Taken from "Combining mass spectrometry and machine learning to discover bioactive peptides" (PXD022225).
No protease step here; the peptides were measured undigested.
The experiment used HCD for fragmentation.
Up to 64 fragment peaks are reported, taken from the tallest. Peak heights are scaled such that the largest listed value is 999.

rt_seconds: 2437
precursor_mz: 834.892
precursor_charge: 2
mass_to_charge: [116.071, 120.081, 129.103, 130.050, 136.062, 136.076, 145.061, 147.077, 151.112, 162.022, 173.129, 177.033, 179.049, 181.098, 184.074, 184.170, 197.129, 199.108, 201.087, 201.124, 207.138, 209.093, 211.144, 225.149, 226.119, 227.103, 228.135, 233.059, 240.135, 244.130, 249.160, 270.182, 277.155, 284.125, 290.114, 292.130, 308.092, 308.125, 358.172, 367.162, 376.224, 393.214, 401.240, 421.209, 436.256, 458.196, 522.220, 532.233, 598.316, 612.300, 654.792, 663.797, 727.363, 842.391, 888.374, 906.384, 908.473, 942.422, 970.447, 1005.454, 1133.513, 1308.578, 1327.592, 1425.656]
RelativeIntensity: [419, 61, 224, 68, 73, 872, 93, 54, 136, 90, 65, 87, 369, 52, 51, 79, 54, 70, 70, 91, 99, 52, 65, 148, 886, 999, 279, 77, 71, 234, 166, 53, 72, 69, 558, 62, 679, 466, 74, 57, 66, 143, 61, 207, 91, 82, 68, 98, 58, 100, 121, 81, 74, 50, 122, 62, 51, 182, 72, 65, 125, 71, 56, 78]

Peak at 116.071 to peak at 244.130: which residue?
It works out to 128.059, which fits glutamine (Q) (residue mass 128.059).

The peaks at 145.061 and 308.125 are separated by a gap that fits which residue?
Here the gap is 163.064, a match for tyrosine (Y) with its residue mass of 163.063.

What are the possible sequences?
GSYIYDKDPEGTVQP (99%)

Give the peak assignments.
227.10 is y2-NH3 | 226.12 is y2-H2O | 136.08 is immonium Y | 290.11 is b3-H2O | 308.13 is b3 | 116.07 is y1 | 228.14 is int. VQ | 244.13 is y2 | 421.21 is b4 | 942.42 is b8 | 249.16 is int. YI-CO | 393.21 is a4 | 654.79 is b12-H2O 2+ | 612.30 is y6-H2O | 145.06 is b2 | 201.12 is int. TV | 663.80 is b12 2+ | 1425.66 is b13 | 727.36 is y7 | 277.16 is int. YI | 1308.58 is b12-H2O | 284.13 is int. PEG | 522.22 is int. YDKD | 173.13 is int. TV-CO | 842.39 is y8